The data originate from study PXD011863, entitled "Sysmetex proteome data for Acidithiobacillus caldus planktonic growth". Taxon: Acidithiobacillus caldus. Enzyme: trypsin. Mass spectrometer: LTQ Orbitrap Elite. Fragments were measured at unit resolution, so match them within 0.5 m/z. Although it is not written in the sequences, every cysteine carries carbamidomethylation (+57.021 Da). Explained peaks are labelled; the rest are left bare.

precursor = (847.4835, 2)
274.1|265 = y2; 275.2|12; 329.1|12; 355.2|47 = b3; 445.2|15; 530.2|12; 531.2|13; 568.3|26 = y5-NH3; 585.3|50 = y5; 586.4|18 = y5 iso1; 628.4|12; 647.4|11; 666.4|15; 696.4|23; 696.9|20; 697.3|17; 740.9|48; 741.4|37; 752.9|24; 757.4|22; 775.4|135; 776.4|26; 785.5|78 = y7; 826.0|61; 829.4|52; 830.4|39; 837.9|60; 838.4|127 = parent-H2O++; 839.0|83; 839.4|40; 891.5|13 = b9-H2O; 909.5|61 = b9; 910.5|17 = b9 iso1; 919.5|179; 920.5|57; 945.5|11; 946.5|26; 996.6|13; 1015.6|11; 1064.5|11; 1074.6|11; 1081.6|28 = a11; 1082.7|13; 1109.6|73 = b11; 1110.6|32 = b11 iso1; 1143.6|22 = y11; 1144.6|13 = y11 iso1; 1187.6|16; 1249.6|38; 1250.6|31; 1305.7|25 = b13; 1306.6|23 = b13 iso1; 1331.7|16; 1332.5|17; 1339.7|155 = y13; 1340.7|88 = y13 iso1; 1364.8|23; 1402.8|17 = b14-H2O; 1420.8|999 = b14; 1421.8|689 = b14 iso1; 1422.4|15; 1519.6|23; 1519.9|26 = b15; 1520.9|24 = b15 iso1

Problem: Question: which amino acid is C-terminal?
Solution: R (arginine).

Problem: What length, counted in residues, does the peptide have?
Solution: The peptide is 16 residues long.

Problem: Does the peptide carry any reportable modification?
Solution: None to report.

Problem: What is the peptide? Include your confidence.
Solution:
1. VVRPVGATESIPVDVR (99%)

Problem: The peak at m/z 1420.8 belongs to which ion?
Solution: What appears at m/z 1420.8 is b14, namely the first 14 residues (VVRPVGATESIPVD), charge 1+.

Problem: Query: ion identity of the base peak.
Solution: The identity of the m/z 1420.8 peak is b14: the first 14 residues (VVRPVGATESIPVD), charge 1+.